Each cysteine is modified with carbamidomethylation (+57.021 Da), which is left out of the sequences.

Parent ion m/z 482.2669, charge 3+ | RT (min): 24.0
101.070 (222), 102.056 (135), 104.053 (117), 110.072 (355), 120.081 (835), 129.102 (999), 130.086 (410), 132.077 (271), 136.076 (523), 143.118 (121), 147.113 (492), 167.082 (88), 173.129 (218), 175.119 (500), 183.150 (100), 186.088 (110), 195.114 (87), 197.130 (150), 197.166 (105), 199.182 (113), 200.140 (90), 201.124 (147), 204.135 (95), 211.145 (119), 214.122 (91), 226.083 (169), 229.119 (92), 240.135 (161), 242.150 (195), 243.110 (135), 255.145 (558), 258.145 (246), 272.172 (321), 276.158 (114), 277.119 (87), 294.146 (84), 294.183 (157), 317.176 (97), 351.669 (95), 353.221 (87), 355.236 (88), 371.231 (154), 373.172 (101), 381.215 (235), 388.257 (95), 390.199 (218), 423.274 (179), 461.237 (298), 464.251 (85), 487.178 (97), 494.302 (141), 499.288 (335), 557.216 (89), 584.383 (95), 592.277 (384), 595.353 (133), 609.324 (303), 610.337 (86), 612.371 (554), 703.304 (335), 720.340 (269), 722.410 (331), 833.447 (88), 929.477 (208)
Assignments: 147.113 -> y1 +K | 276.158 -> y2 +E | 390.199 -> y3 +N | 461.237 -> y4 +A | 592.277 -> y5 +M | 720.340 -> y6 +Q | 258.145 -> b2 +KE | 371.231 -> b3 +I | 499.288 -> b4 +Q | 612.371 -> b5 +L | 129.102 -> y1-H2O | 130.086 -> y1-NH3 | 373.172 -> y3-NH3 | 703.304 -> y6-NH3 | 351.669 -> y6-H2O^2 | 929.477 -> y8-NH3 | 240.135 -> b2-H2O | 353.221 -> b3-H2O | 595.353 -> b5-NH3 | 355.236 -> internal IQL | 101.070 -> imm. Q | 102.056 -> imm. E | 104.053 -> imm. M
Peptide call: KEIQLLQMANEK
Reliability: high
Modifications: none | Intensity explained: 44% | Bond coverage: 10 of 11 | Protein: TBC1 domain family member 24 (Tbc1d24, Q3UUG6) | Residues: 298-309 | Protein's organism: Mus musculus | Order not shown by the fragments: K1-E2

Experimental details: Sample: Mus musculus. Proteolysis: trypsin. Instrument of acquisition: Q Exactive HF.